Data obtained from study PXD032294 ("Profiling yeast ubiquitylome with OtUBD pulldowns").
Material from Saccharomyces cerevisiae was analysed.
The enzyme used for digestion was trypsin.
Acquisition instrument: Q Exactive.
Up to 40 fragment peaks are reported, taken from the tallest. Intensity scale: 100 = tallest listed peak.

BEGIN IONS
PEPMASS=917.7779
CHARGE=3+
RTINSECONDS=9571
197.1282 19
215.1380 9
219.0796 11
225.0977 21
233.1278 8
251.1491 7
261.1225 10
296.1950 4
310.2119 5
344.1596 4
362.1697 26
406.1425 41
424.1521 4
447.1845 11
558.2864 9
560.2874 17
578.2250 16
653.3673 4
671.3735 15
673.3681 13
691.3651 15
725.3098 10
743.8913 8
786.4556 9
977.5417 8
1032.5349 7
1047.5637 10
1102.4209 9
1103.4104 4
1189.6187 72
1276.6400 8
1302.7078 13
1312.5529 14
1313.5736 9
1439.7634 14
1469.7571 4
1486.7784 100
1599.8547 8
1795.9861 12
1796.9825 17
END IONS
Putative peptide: SHDNNEFGSNPLHLPDILETFAQR
Probability: 90%
Calculated monoisotopic mass: 2750.3049 Da; Precursor error: +2.5 ppm; Share of listed intensity explained: 29%; Backbone bonds with an ion: 6 of 23; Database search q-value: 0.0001; Precursor neutral mass: 2750.312 Da
Assignments: y10 1189.6187, b2 225.0977, b12 1312.5529, y12 1439.7634, int PLHLPD 673.3681, y11 1302.7078, b13(2+) 725.3098, b10 1102.4209, y8 977.5417
Likely also present: EFM(ox)ATPYTPVIPINDNFIITHFR (3+), giving b3 424.1521, y10 1276.6400, y12 1486.7784, y13 1599.8547, y15 1795.9861